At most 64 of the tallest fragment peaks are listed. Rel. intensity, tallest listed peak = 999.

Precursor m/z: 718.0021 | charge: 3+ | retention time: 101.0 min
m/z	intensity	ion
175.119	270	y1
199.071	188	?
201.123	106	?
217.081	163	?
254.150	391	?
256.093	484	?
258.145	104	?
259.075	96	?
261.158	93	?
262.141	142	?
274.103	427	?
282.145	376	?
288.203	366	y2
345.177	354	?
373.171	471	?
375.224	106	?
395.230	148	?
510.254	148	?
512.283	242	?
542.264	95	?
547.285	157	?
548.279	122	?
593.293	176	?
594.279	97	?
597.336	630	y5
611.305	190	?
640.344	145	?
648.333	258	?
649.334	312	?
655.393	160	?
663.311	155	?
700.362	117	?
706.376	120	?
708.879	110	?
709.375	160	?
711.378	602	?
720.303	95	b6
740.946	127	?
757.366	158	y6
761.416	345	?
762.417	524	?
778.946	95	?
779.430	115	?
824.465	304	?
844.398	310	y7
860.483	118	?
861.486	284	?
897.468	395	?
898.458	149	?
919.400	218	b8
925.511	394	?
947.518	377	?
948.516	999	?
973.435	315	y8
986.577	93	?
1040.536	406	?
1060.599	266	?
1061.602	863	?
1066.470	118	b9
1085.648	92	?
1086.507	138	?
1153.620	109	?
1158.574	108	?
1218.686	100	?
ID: AMM[+15.9949]QELQAFLESC[+57.0215]PPDLR
Estimated probability: 65%
Other candidates: AM[+15.9949]MQELQAFLESC[+57.0215]PPDLR, probability 30%
Protein's organism: Mus musculus; Observed mass: 2150.984 Da
Likely also present: DTGVISVLTSGLDR, 2+, precursor 716.88. Ions: 217.081 -> b2; 274.103 -> b3; 373.171 -> b4; 547.285 -> y5; 648.333 -> y6; 761.416 -> y7; 860.483 -> y8; 947.518 -> y9; 1060.599 -> y10

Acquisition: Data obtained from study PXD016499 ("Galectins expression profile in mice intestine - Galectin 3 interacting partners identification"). The sample analysed here came from Mus musculus. The sample: strain: C57BL/6; material: jejunum enterocytes. Peptides were generated by digestion with trypsin. Fragmentation: HCD.